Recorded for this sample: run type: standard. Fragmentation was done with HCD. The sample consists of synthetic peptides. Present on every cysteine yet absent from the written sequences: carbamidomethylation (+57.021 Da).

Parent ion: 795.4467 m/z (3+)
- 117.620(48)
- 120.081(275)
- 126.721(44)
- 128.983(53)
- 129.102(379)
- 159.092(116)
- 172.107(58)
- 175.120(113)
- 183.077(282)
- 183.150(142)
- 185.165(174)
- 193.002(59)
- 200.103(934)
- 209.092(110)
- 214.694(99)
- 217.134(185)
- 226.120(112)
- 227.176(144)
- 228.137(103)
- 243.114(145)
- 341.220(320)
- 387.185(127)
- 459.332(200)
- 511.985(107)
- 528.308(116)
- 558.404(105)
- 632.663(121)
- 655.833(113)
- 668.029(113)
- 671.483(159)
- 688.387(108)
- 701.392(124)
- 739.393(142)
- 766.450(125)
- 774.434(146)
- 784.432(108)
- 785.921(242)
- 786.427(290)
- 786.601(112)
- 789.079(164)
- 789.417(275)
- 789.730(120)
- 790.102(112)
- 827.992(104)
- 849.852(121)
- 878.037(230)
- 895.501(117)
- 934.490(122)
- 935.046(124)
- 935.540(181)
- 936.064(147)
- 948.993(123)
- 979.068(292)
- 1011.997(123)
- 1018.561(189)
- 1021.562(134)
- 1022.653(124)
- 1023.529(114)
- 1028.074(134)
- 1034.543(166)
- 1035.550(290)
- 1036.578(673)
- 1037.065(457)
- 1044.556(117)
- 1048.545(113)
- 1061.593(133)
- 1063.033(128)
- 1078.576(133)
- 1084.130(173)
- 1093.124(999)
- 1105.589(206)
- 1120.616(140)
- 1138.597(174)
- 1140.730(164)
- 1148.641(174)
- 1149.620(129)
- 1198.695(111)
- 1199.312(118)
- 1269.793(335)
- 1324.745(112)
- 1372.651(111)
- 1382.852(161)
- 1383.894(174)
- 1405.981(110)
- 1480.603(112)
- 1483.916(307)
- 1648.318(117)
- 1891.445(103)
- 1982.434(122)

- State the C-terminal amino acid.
  Lysine, i.e. K.

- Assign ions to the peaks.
  129.102: y1-H2O, 172.107: a2, 183.077: b2-NH3, 200.103: b2, 341.220: int(QIV), 387.185: int(DGTI), 459.332: y4, 558.404: y5, 671.483: y6, 878.037: y16++, 935.540: y17++, 979.068: y18++, 1028.074: y19-NH3++, 1036.578: y19++, 1084.130: y20-H2O++, 1093.124: y20++, 1140.730: y10, 1148.641: y21-NH3++, 1269.793: y11, 1382.852: y12, 1483.916: y13

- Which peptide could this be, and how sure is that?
  AQLDSDGTITIEEQIVLVLKAK
Certainty: 0.99

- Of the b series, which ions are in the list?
  b2.